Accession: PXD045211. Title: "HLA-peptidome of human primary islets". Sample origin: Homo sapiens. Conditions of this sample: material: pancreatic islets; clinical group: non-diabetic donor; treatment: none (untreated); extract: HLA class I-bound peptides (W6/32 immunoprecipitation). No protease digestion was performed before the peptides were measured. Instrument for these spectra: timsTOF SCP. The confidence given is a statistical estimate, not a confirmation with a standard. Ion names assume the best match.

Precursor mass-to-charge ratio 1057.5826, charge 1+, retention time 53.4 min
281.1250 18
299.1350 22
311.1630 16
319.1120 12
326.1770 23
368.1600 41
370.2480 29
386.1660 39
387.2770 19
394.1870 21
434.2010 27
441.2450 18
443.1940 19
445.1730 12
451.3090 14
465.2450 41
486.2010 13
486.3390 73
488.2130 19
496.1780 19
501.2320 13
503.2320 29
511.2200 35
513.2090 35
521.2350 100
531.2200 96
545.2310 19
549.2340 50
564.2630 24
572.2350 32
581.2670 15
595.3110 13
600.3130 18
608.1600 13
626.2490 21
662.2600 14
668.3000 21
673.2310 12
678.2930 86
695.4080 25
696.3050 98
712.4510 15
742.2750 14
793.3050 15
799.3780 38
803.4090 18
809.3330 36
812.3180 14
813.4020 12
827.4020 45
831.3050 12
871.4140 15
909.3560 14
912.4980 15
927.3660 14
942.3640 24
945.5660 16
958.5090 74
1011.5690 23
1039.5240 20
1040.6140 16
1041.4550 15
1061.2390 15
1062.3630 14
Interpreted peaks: 387.2770 [y3], 486.3390 [y4], 712.4510 [y6], 443.1940 [b4], 572.2350 [b5], 827.4020 [b7], 695.4080 [y6-NH3]
Peptide call: (pyro)-QAYPEVRIV 90%
Mods: cyclisation to pyroglutamate on the N-terminus | Formula: C49H76N12O14 | Precursor mass error: +14.1 ppm | Bond coverage: 5 of 8 | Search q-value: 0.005 | Protein: ATP-dependent RNA helicase A (DHX9, Q08211) | Species: Homo sapiens | Residues whose order the peaks leave open: Q1-Y3, I8-V9